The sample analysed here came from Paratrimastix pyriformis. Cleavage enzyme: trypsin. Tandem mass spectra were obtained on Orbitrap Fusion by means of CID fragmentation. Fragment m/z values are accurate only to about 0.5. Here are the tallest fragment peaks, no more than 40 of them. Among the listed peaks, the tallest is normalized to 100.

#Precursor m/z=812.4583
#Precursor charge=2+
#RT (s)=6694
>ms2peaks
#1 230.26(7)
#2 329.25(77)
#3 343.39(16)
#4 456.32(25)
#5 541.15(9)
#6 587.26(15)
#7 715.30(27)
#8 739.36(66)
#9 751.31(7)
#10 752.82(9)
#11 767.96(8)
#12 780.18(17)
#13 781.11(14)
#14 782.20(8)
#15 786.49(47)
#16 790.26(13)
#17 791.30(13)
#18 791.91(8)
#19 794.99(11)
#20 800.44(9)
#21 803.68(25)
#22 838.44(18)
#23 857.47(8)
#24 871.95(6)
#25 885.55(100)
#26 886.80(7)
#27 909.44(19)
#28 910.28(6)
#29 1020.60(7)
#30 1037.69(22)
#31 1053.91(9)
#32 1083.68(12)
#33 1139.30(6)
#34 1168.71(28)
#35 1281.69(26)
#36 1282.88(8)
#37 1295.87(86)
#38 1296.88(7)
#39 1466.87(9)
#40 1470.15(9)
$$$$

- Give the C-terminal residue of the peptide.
  R, that is, arginine.

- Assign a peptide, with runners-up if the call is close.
  (+229.16)-LLMQAVPTPDGPR [confident]

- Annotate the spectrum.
  y3: 329.25
y5: 541.15
y7: 739.36
y8: 838.44
y9: 909.44
y10: 1037.69
y11: 1168.71
y12: 1281.69
b1: 343.39
b2: 456.32
b3: 587.26
b4: 715.30
b5: 786.49
b6: 885.55
b8: 1083.68
b10: 1295.87
y10-17: 1020.60
a6: 857.47
precursor-18^2: 803.68
y9+i: 910.28
y12+i: 1282.88
b10+i: 1296.88

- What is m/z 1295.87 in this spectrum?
  The signal at m/z 1295.87 corresponds to b10, namely the first 10 residues (LLMQAVPTPD), charge 1+.